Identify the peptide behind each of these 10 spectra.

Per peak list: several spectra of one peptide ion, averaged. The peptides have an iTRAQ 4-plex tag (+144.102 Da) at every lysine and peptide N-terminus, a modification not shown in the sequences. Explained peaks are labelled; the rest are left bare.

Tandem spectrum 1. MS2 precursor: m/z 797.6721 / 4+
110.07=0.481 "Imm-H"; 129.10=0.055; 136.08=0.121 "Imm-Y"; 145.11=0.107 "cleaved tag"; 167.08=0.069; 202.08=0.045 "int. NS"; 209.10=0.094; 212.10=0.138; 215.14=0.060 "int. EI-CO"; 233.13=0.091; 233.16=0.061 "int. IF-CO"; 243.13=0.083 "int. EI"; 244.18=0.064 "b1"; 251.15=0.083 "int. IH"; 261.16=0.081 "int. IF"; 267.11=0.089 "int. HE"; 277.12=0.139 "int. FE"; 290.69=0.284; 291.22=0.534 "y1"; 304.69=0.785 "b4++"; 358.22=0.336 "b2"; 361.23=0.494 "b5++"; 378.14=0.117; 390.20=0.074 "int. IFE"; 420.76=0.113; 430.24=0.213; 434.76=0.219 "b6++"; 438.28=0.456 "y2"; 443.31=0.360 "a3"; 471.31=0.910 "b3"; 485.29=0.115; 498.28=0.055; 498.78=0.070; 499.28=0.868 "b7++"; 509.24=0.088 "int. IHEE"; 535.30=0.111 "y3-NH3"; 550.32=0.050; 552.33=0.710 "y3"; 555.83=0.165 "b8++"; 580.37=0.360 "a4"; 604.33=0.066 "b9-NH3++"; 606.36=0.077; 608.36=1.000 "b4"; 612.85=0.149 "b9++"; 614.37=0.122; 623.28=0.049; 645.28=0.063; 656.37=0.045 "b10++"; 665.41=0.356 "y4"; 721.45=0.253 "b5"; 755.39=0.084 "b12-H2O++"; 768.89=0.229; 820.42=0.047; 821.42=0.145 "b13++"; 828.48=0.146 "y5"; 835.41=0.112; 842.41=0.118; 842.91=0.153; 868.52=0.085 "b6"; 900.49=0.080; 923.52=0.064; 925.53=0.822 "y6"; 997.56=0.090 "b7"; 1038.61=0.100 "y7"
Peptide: VNIHIFEINSSENIHEELPYINFK - almost certain
PTMs: only the fixed ones
Formula: C141[13C]6H223N35[15N]2O42
Bond coverage: 18 of 23

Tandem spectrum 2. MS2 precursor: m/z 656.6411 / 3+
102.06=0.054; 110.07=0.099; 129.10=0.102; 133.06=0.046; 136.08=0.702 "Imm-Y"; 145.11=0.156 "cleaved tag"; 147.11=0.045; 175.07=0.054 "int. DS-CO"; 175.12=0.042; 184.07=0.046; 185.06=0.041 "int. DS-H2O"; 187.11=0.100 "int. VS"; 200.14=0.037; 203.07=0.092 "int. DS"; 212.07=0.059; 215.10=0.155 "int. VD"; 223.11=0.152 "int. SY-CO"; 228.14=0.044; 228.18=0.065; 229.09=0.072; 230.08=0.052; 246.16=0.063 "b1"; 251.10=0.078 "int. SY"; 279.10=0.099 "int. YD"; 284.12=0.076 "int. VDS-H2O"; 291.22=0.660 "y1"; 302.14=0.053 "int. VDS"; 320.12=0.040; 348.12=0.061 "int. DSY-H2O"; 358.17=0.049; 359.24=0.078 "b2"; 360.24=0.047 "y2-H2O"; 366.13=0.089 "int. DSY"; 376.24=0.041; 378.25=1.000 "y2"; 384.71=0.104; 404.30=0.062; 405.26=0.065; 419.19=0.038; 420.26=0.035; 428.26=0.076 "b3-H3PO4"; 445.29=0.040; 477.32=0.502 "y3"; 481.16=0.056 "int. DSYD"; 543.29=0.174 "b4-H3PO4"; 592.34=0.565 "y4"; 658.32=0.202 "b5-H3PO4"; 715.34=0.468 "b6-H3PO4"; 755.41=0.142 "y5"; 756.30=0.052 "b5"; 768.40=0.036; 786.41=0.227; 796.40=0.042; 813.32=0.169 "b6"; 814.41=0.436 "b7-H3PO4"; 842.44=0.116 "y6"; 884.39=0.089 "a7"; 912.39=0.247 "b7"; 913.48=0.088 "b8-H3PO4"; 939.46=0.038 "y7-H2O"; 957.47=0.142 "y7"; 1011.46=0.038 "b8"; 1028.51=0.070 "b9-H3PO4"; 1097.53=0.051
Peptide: TIS[+79.9663]DDGVVDSYDVSK - almost certain
PTMs: phosphorylation on S3
Formula: C75[13C]6H131N18[15N]2O34P
Bond coverage: 12 of 14

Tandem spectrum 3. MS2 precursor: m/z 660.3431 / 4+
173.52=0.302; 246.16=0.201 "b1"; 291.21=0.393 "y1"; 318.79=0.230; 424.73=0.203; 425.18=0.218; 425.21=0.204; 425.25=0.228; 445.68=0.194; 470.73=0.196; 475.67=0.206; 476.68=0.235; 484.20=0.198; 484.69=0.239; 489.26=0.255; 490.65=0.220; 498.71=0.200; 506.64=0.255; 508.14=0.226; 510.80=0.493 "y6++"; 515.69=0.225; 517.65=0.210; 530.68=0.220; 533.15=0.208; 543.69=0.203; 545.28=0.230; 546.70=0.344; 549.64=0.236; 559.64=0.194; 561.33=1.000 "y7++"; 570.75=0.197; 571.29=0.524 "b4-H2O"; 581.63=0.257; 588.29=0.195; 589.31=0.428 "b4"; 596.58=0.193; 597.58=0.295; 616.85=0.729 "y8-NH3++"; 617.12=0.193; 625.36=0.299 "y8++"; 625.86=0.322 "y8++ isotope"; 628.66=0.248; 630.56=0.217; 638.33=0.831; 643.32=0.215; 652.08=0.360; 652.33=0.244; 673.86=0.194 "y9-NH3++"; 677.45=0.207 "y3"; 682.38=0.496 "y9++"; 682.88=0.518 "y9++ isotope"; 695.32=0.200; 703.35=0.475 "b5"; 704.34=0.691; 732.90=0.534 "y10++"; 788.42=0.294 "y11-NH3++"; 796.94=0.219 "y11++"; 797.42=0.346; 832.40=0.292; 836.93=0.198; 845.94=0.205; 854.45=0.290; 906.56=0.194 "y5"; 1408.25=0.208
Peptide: TNQTNQTNQTNQTNQTNKK - almost certain
PTMs: only the fixed ones
Formula: C97[13C]9H180N35[15N]3O40
Bond coverage: 12 of 18

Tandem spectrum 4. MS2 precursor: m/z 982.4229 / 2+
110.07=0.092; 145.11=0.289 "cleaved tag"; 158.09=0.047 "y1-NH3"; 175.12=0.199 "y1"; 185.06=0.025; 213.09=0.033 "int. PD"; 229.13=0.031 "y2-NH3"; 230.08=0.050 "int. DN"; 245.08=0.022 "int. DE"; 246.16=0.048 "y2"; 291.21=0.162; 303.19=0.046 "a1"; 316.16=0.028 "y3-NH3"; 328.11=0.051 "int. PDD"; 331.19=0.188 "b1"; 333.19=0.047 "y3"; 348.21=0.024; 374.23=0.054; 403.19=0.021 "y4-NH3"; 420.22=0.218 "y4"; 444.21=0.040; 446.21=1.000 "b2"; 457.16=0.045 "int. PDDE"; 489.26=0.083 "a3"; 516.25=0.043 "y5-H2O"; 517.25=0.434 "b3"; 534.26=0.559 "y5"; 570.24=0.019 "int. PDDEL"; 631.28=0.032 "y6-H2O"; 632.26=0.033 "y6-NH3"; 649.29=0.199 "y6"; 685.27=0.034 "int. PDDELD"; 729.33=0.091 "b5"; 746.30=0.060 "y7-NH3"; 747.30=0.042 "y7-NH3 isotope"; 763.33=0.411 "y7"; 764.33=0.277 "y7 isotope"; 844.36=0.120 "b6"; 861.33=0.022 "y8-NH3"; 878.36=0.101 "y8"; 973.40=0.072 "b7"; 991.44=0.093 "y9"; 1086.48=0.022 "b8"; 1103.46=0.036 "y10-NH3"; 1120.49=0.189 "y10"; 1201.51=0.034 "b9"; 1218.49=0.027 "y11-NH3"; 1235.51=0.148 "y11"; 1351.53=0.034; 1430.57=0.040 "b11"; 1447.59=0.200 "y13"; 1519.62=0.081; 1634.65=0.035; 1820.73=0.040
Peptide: WDAPDDELDNDNSSAR - almost certain
PTMs: only the fixed ones
Formula: C77[13C]3H118N23[15N]O34
Bond coverage: 14 of 15

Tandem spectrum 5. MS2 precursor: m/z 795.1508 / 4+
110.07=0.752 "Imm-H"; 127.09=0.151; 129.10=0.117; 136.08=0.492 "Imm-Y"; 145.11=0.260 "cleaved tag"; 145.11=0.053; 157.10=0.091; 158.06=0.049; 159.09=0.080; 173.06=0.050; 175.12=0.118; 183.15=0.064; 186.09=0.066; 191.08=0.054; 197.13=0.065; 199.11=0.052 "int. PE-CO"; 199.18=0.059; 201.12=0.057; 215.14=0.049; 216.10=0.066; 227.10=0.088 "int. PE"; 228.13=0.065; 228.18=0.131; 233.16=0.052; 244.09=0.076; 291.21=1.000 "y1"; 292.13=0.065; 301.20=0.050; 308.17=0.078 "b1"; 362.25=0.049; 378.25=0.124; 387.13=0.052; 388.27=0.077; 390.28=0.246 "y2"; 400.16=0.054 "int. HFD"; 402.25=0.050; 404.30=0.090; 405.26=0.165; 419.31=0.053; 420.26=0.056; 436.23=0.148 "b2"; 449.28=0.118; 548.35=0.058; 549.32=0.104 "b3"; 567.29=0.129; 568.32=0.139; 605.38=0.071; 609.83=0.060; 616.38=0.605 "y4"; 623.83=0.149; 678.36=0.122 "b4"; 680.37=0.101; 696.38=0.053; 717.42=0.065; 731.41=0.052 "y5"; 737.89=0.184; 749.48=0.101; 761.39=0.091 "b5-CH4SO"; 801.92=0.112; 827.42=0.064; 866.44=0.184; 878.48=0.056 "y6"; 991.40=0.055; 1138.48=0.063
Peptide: YQIEM[+15.9949]PEFDKVVESYHFDPEVK - highly likely
PTMs: oxidation on M5
Formula: C138[13C]9H217N30[15N]3O43S
Bond coverage: 9 of 21

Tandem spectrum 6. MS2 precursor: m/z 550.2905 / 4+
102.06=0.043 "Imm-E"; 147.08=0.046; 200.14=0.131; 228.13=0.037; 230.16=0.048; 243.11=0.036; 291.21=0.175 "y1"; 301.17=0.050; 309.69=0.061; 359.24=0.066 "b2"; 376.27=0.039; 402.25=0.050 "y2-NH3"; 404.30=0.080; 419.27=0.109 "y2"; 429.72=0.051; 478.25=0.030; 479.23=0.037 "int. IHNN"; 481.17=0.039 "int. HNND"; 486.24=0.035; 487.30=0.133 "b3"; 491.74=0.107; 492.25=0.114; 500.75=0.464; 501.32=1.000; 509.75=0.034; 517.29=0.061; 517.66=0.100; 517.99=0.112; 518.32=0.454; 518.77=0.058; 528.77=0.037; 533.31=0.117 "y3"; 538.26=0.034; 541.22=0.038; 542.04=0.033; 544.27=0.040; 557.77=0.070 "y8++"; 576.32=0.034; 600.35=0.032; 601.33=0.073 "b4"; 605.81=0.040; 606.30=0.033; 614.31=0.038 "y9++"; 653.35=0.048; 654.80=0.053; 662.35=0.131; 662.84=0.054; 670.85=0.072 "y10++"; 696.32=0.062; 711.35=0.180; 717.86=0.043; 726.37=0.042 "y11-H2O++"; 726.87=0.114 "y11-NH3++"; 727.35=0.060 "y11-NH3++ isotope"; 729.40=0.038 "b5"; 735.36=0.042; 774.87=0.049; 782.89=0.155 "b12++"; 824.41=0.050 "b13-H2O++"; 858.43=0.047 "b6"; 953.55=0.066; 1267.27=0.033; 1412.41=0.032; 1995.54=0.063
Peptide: TLQNQEIIHNNDTNQK - almost certain
PTMs: only the fixed ones
Formula: C86[13C]6H152N28[15N]2O32
Bond coverage: 11 of 15

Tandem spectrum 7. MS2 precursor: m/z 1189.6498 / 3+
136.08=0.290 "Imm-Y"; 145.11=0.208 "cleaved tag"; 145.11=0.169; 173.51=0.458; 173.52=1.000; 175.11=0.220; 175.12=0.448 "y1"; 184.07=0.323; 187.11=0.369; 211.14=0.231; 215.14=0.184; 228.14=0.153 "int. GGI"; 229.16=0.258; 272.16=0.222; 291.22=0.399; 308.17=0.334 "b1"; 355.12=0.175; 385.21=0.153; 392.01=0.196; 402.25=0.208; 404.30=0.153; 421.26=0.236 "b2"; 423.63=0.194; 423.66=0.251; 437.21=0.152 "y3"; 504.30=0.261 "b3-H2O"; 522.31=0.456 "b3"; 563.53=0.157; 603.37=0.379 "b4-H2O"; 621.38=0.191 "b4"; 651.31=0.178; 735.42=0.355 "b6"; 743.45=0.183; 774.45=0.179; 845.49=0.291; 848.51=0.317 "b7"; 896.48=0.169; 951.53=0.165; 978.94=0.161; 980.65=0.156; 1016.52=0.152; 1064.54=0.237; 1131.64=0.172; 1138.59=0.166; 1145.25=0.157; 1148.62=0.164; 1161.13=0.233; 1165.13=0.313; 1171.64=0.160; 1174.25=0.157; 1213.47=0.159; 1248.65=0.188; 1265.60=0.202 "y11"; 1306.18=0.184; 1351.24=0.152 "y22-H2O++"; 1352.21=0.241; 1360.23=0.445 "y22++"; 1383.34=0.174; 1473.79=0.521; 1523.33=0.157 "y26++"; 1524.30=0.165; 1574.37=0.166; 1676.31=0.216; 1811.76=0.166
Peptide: YITVGGIPLQEFINNKLISDAELEAIFDR - highly likely
PTMs: only the fixed ones
Formula: C158[13C]6H260N38[15N]2O48
Bond coverage: 9 of 28

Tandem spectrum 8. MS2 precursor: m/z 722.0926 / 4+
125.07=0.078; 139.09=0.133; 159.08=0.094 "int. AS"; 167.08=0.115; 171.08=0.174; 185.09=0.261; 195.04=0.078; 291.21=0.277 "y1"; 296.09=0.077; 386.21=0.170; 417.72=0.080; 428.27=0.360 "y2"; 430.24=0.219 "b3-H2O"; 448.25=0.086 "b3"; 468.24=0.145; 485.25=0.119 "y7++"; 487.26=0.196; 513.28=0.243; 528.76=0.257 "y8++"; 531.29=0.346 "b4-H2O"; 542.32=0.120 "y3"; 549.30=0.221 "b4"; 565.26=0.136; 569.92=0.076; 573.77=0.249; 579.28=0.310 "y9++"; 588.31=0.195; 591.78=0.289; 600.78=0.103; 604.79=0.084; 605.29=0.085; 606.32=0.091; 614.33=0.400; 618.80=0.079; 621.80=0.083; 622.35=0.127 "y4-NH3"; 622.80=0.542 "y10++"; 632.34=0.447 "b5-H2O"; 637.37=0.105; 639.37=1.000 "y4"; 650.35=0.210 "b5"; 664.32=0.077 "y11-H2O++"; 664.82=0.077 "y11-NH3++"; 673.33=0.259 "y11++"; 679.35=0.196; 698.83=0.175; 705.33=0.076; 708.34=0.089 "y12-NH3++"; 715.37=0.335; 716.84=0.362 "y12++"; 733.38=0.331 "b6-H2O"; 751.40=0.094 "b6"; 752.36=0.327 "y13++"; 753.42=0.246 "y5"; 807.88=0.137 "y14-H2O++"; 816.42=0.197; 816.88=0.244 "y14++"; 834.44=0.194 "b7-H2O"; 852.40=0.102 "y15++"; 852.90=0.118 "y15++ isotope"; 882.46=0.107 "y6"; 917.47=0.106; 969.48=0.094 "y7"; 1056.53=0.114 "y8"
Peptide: TTTTTTTTNDAEASTSTSSENPNHK - almost certain
PTMs: only the fixed ones
Formula: C109[13C]6H189N33[15N]2O51
Bond coverage: 19 of 24
Protein match: Merozoite surface protein 2 (MSP2, P50498)
Species: Plasmodium falciparum

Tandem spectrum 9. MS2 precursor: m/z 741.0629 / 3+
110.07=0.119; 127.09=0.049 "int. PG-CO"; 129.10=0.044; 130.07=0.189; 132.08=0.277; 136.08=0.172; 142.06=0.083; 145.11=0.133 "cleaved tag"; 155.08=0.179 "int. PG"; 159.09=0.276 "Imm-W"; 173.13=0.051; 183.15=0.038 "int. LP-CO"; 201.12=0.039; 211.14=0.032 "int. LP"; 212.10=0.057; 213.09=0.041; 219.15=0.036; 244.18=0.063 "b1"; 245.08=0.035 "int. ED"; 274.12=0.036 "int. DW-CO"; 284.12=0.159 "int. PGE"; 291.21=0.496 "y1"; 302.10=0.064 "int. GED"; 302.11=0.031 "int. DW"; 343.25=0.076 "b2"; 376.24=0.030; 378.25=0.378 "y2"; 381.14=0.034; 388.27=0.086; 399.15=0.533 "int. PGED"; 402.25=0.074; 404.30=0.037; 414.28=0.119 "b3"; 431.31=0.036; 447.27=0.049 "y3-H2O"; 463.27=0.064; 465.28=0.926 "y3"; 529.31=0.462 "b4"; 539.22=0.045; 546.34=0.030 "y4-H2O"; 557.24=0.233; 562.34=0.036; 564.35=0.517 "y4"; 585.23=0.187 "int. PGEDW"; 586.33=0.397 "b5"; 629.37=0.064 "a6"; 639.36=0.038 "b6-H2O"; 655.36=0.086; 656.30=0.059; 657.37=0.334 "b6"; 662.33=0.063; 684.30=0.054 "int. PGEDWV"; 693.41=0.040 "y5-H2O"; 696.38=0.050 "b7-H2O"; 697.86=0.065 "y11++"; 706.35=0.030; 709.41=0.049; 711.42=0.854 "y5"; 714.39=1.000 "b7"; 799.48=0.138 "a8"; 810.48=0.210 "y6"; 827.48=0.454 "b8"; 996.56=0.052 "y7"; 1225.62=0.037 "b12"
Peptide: VVADGAGLPGEDWVFVSSK - almost certain
PTMs: only the fixed ones
Formula: C96[13C]6H157N23[15N]2O30
Bond coverage: 15 of 18

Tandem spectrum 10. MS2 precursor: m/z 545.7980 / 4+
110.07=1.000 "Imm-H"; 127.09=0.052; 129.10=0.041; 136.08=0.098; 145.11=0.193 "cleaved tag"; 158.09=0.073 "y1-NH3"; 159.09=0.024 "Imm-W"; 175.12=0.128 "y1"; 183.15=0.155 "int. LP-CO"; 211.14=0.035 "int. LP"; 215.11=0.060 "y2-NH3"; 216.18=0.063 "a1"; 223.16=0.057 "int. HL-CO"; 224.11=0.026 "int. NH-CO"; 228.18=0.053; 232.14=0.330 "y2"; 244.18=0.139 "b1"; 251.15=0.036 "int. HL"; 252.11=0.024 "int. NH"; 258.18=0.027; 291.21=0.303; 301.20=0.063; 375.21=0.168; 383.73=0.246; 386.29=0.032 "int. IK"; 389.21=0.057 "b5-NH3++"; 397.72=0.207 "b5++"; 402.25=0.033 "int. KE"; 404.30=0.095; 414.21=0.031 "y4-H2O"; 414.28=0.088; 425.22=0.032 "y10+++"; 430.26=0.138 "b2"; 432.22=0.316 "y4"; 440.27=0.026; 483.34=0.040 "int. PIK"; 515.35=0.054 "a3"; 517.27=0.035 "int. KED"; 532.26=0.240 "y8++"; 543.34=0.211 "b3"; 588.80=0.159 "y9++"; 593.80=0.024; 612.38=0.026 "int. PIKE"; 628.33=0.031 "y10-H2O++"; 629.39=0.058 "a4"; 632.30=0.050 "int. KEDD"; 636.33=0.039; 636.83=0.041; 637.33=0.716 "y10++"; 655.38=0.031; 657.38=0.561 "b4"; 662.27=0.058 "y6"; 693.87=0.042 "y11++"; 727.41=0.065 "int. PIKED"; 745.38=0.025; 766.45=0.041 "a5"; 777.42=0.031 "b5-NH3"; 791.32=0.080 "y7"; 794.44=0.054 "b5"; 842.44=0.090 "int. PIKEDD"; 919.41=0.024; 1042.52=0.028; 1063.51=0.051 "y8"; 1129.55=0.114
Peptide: VWLNHLPIKEDDAEGR - almost certain
PTMs: only the fixed ones
Formula: C92[13C]6H154N26[15N]2O28
Bond coverage: 13 of 15

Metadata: Biological source: Plasmodium falciparum. MS2 fragmentation method: HCD.